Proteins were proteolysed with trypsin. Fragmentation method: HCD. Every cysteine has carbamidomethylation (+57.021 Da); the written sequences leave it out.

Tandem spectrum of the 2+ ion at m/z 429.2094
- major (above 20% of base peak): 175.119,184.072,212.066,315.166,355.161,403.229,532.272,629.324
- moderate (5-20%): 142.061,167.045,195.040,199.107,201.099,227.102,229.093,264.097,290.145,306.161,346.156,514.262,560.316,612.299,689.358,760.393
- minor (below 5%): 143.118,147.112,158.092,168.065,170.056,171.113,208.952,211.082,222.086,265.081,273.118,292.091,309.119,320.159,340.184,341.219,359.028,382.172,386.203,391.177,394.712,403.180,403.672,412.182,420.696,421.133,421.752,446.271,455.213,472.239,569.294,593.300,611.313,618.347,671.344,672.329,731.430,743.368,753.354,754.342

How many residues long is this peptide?
7 amino acid residues.

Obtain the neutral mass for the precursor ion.
Evaluating 2 × (m/z − 1.00728) gives 856.404 Da.

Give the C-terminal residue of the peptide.
R = arginine.

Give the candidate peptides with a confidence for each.
NNPEIDR
Conf.: 99%

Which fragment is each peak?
[(158.092, "y1-NH3"), (175.119, "y1"), (199.107, "int. PE-CO"), (201.099, "a2"), (211.082, "b2-H2O"), (212.066, "b2-NH3"), (227.102, "int. PE"), (229.093, "b2"), (273.118, "y2-NH3"), (290.145, "y2"), (306.161, "y5-H2O²⁺"), (309.119, "b3-NH3"), (315.166, "y5²⁺"), (340.184, "int. PEI"), (386.203, "y3-NH3"), (403.229, "y3"), (420.696, "p-NH3²⁺"), (455.213, "int. PEID"), (514.262, "y4-H2O"), (532.272, "y4"), (611.313, "y5-H2O"), (612.299, "y5-NH3"), (629.324, "y5"), (743.368, "y6")]